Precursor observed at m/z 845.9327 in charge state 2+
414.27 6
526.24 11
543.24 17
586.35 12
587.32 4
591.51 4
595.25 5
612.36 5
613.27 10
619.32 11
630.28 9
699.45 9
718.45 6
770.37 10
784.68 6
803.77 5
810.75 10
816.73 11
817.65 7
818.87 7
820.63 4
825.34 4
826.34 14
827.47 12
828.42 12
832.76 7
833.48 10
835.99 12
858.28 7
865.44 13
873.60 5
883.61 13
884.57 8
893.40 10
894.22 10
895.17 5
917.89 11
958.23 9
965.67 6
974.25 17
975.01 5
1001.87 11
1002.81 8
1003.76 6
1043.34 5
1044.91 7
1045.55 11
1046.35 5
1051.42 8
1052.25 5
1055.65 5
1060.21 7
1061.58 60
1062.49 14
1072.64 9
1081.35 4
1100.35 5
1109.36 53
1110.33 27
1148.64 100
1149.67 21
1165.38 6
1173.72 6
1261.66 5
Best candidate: SLDNISPVFVDVEEK
Estimated confidence: fairly confident, 90%
Modified residues: none
Calculated monoisotopic mass: 1689.8461 Da
Mass error: +2.8 ppm
Matched intensity: 41%
Taxon: Bacillus subtilis
Order not shown by the fragments: S1-N4, P7-V8, D11-K15
What each peak is:
526.24 → b5-NH3
543.24 → b5
612.36 → b6-H2O
613.27 → b6-NH3
619.32 → y5
630.28 → b6
718.45 → y6
826.34 → b8
865.44 → y7
1055.65 → b10-NH3
1061.58 → y9
1062.49 → y9 13C
1072.64 → b10
1148.64 → y10
1149.67 → y10 13C
1261.66 → y11

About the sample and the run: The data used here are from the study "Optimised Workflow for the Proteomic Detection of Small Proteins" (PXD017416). Organism: Bacillus subtilis subsp. subtilis str. 168. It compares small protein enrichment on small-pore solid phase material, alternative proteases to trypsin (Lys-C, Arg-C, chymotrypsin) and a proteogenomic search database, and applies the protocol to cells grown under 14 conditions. Sample details: strain: 168 trp+; material: cells (intracellular proteins); extract: Lys-C digest; method: LTQ Orbitrap Elite, CID. Digestion was done with trypsin. Precursor fragmentation: CID. The fragment scans are low resolution (about ±0.5 m/z).